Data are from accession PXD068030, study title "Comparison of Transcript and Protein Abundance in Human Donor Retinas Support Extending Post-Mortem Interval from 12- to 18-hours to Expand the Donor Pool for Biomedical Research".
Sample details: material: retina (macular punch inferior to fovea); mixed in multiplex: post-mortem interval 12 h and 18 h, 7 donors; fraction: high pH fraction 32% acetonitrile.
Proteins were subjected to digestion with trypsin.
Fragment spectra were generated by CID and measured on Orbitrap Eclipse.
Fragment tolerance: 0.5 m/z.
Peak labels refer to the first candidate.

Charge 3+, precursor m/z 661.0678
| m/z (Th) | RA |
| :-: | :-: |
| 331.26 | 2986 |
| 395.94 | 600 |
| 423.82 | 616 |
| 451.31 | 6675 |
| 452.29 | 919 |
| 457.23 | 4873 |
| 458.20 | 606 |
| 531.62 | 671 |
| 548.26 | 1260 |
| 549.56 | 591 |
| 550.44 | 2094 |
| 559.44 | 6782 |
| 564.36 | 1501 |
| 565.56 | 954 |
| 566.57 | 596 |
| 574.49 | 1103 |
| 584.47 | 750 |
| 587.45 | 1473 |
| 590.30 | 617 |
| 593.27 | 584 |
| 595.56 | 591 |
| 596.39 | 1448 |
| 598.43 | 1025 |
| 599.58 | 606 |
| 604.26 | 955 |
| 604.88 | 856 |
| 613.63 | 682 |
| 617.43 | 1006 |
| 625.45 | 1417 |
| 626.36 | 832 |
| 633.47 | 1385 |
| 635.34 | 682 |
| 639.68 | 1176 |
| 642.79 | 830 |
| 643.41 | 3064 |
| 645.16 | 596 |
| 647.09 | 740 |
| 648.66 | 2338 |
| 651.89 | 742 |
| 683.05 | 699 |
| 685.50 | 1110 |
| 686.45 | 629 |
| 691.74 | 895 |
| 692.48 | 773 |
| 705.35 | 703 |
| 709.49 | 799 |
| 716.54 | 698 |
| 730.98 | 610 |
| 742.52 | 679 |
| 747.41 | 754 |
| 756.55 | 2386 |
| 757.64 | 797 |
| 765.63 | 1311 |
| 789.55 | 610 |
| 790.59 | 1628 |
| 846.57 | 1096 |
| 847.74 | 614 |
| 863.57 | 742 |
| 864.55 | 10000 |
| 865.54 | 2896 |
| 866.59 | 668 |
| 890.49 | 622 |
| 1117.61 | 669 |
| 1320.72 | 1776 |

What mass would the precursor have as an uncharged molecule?
1980.182 Da, the result of (m/z minus 1.00728) times 3.

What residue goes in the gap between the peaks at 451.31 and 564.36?
The step is 113.05; leucine or isoleucine (L/I) has residue mass 113.08 and matches it.

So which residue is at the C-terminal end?
That is lysine (K).

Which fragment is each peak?
y_3^2 at 331.26, y_4^2 at 395.94, y_1 at 451.31, y_1+i at 452.29, y_7-H2O^2 at 550.44, y_7^2 at 559.44, y_2 at 564.36, b_8-H2O^2 at 587.45, b_8^2 at 596.39, y_3-H2O at 643.41, b_9-H2O^2 at 651.89, b_4-H2O at 747.41, y_4 at 790.59, b_5-H2O at 846.57, b_5-H2O+i at 847.74, b_5 at 864.55, b_5+i at 865.54, y_7 at 1117.61, b_9 at 1320.72

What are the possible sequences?
  [+304.2071]-LFLSVPTEEPLK[+304.2071]	secure, 99%

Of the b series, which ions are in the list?
b5, b8 and b9.

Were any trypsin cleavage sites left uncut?
No missed sites.

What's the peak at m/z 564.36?
Identity of m/z 564.36: y_2 - the last 2 residues (LK), charge 1+.